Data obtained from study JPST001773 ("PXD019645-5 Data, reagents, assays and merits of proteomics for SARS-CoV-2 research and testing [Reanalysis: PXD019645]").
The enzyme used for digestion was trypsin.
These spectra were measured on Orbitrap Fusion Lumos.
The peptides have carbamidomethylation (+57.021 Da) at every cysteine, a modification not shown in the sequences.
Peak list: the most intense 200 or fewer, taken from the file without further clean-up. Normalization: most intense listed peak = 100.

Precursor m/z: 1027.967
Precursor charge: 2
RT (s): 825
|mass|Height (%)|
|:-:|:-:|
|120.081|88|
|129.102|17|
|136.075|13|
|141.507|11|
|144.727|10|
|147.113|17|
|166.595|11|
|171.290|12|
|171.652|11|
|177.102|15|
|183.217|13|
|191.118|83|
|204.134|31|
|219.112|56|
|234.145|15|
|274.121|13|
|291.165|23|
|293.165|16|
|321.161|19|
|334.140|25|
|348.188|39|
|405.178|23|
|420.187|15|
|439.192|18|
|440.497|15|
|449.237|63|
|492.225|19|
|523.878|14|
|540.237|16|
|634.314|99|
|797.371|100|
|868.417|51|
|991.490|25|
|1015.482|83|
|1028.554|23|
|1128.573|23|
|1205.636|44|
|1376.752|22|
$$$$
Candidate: AFEGFNTCLFAYGQTGSGK
Posterior probability: 0.99
Mods: only the fixed ones; Calculated mass: 2053.9204 Da; Bond coverage: 12 of 18; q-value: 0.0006; Precursor neutral mass: 2053.919 Da
Explained peaks: 120.081 imm F, 129.102 y(1)-H2O, 136.075 imm Y, 147.113 y(1), 191.118 a(2), 204.134 y(2), 219.112 b(2), 274.121 int. CL, 291.165 y(3), 334.140 int. FEG, 348.188 y(4), 405.178 b(4), 420.187 int. GFNT, 449.237 y(5), 492.225 int. CLFA, 634.314 y(7), 797.371 y(8), 868.417 y(9), 1015.482 y(10), 1128.573 y(11)